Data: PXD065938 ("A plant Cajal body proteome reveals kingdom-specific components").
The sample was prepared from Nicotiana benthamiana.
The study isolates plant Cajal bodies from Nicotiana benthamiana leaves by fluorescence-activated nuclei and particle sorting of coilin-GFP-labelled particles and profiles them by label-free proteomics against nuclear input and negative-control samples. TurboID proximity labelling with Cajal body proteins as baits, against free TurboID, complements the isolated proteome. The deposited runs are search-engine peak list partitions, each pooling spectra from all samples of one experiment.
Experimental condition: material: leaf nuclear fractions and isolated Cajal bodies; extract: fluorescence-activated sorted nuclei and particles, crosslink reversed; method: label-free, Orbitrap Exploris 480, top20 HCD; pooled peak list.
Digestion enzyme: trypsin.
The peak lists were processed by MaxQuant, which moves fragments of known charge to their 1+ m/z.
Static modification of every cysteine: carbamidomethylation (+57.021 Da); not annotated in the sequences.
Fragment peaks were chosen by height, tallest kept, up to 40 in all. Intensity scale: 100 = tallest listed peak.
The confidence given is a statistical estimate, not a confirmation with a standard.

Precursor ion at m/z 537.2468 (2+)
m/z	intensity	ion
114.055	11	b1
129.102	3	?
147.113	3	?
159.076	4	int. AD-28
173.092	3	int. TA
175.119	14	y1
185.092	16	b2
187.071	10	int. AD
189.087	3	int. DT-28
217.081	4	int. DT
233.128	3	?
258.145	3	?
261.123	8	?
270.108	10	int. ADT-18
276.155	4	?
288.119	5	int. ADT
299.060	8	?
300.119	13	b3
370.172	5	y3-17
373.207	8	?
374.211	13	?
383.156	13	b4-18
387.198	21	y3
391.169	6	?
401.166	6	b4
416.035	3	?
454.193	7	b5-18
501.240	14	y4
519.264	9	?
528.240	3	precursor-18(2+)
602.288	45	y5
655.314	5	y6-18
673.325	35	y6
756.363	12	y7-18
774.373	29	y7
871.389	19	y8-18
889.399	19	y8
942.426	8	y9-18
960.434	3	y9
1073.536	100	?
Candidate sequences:
* [Acetyl]-AADTATNPDR (99%)
Modified residues: acetylation on the N-terminus | Mass error: +0.5 ppm | Intensity explained: 66% | Backbone bonds with an ion: 8 of 9 | Neutral mass: 1072.479 Da